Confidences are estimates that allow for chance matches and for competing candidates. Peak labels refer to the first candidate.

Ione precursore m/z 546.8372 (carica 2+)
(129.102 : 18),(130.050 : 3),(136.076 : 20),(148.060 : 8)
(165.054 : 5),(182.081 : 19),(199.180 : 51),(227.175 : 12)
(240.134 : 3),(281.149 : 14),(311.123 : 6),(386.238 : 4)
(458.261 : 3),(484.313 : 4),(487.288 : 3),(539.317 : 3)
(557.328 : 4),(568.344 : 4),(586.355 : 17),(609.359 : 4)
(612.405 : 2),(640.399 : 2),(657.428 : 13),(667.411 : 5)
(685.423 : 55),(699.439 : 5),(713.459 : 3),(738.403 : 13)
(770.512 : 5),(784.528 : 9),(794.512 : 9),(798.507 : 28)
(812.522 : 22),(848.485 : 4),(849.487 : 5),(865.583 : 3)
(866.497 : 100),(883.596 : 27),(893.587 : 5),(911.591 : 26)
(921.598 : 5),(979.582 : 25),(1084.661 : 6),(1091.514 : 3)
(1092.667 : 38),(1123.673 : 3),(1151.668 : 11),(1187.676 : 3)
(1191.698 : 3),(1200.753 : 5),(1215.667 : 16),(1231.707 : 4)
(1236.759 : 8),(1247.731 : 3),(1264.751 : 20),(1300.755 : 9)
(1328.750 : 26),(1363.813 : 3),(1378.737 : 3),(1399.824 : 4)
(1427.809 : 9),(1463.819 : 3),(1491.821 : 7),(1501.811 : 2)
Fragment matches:
  182.081 y1 +Y
  281.149 y2 +V
  609.359 y5 +KTV
  738.403 y6 +E
  866.497 y7 +K
  979.582 y8 +I
  227.175 b2 +II
  484.313 b4 +KE
  612.405 b5 +K
  713.459 b6 +T
  812.522 b7 +V
  911.591 b8 +V
  848.485 y7-H2O
  794.512 b7-H2O
  893.587 b8-H2O
  199.180 a2
  784.528 a7
  883.596 a8
  1092.667 prec
  386.238 KEK internal
  458.261 EKTV internal
  487.288 KEKT internal
  136.076 immonium Y
  849.487 y7-H2O isotope
Top hit: IIKEKTVVY
Reliability: very high
Elemental formula: C52H89N11O14 | Precursor error: +0.7 ppm | Measured neutral mass: 1091.660 Da | Residues the ladder does not order: none

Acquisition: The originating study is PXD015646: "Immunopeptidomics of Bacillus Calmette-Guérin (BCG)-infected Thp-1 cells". Enzyme: none (no digestion step). The experiment used Orbitrap Fusion Lumos as its mass spectrometer.